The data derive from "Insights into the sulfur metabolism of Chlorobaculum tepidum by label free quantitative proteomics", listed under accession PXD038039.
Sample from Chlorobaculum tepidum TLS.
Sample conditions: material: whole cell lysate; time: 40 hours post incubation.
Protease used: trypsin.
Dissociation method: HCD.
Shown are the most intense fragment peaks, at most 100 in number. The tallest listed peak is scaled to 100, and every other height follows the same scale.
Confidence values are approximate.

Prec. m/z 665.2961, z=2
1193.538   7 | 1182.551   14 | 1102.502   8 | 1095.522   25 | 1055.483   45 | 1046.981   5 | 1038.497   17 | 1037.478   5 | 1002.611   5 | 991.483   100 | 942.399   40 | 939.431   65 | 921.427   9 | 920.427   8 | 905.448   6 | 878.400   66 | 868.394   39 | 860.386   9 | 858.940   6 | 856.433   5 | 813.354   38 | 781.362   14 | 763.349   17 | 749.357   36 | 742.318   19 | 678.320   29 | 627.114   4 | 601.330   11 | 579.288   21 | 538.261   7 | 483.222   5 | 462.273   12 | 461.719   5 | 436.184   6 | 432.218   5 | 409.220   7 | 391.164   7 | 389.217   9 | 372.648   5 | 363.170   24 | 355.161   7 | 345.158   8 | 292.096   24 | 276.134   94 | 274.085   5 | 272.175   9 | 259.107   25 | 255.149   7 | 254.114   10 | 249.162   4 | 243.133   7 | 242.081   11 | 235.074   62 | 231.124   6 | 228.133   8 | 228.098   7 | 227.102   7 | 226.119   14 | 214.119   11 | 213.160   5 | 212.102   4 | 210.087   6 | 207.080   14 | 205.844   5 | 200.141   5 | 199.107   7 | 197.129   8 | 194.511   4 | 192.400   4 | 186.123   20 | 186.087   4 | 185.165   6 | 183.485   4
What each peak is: 207.08 a(2) | 228.10 b(3)-CH4SO | 228.13 int. GVA | 235.07 b(2) | 274.09 b(3)-H2O | 292.10 b(3) | 363.17 a(4) | 391.16 b(4) | 432.22 y(3) | 579.29 y(4) | 763.35 y(5)-H2O | 781.36 y(5) | 868.39 y(6) | 921.43 y(7)-H2O | 939.43 y(7) | 1038.50 y(8) | 1095.52 y(9) | 1182.55 y(10)
Call: M(+15.99)SGVASW(+15.99)FQER (90%)
Modified residues: oxidation on M1 and oxidation on W7; Chemical formula: C57H84N16O19S; Precursor mass error: -3.2 ppm; Matched intensity: 32%; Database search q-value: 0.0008; Order not fixed by the main ion series: Q9-R11